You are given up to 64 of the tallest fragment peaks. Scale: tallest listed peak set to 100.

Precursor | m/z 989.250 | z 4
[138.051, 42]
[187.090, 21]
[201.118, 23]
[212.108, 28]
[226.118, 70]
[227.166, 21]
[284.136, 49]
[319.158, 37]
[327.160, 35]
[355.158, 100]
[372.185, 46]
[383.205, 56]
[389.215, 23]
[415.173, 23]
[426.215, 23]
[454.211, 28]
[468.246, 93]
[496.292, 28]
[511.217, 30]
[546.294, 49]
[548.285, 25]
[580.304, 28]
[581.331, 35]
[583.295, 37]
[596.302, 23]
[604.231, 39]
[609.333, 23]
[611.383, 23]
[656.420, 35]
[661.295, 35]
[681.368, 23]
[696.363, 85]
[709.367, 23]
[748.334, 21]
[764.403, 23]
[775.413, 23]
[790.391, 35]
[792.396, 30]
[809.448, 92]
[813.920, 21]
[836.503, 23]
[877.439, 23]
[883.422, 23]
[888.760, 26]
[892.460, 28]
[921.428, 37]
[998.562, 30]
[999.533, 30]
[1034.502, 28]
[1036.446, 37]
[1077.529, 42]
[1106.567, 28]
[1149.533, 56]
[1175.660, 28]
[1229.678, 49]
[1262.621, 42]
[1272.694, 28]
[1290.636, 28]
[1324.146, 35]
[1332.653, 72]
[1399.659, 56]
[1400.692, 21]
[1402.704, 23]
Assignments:
319.158: y3 +GDK
546.294: y5 +LN
1036.446: y9
1149.533: y10 +I
1262.621: y11 +L
1399.659: y12 +H
792.396: y14++ +AL
921.428: y16++ +EE
1077.529: y19++ +IAQ
1332.653: y24++
888.760: y24+++
696.363: b6
809.448: b7 +L
1324.146: y24-NH3++
1272.694: b11-H2O
454.211: int(PNNQ)
468.246: int(PQEL)
496.292: int(LPWV)
581.331: int(PQELL)
Best match: LDPQELLPWVVPNNQGIAQEEALHLIDEMDLNGDK
Posterior probability: 0.90
Mods: none; Calculated mass: 3952.9517 Da; Share of listed intensity explained: 40%; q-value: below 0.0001; Protein match: Reticulocalbin-2 (RCN2, Q14257); Taxon: Homo sapiens; Residues whose order the peaks leave open: L1-L6, P8-V11, P12-G16, I17-Q19, A22-L23, D27-D30, L31-N32, G33-K35

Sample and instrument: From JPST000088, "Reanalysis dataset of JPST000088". Taxon: Homo sapiens. For digestion, trypsin was used. Data acquired on TripleTOF 5600.